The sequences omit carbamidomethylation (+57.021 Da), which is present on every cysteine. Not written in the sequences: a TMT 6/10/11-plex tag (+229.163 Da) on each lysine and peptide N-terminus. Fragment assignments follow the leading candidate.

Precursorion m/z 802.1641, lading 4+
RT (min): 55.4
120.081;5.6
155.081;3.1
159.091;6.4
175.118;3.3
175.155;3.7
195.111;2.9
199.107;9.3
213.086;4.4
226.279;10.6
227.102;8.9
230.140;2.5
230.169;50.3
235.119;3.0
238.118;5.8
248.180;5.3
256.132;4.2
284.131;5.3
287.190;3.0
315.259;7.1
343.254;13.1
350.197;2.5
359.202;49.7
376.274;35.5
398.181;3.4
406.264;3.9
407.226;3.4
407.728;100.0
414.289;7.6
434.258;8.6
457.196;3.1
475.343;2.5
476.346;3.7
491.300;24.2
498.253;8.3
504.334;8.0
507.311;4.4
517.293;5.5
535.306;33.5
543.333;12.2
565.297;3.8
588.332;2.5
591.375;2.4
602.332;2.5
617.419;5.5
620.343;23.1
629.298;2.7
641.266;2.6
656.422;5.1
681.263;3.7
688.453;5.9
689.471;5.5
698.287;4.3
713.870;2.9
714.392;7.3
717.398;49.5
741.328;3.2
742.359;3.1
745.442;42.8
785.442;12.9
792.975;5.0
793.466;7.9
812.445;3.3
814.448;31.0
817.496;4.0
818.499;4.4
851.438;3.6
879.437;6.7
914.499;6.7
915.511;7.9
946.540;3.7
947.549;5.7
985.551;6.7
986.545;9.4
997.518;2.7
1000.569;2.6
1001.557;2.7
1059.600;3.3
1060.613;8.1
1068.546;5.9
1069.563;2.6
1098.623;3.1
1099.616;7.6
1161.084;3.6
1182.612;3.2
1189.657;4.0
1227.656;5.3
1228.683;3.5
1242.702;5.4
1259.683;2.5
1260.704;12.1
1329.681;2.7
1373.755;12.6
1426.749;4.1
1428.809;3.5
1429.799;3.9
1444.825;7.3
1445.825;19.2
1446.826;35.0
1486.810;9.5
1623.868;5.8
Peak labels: 376.274 -> y(1), 491.300 -> y(2), 620.343 -> y(3), 717.398 -> y(4), 359.202 -> y(4)++, 814.448 -> y(5), 407.728 -> y(5)++, 287.190 -> b(1), 434.258 -> b(2), 535.306 -> b(3), 745.442 -> b(5), 1000.569 -> b(8), 1242.702 -> b(10), 1486.810 -> b(12), 1623.868 -> b(13), 812.445 -> b(13)++, 1161.084 -> b(19)++, 602.332 -> y(3)-H2O, 350.197 -> y(4)-H2O++, 517.293 -> b(3)-H2O, 406.264 -> a(2), 507.311 -> a(3), 155.081 -> internal PG, 195.111 -> internal PP, 199.107 -> internal TP, 227.102 -> internal PE, 235.119 -> internal HP, 398.181 -> internal PWN, 498.253 -> internal PGTIE, 629.298 -> internal PGTIEM, 641.266 -> internal PWNNE, 698.287 -> internal PWNNEG, 120.081 -> F immonium, 159.091 -> W immonium, 230.169 -> whole tag
Match: GFTPIPGTIEMLHPWNNEGAPPEDK (prob. 0.99)
Elemental formula: C140[13C]8H223N33[15N]2O42S; Intensity explained: 59%; Bond coverage: 14 of 24; Organism: Homo sapiens; Measured neutral mass: 3204.627 Da

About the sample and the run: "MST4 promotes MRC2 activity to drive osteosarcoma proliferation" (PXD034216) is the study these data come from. The specimen is from Homo sapiens. Peptides were generated by digestion with trypsin. The measurements used Orbitrap Fusion as the mass spectrometer and HCD for fragmentation.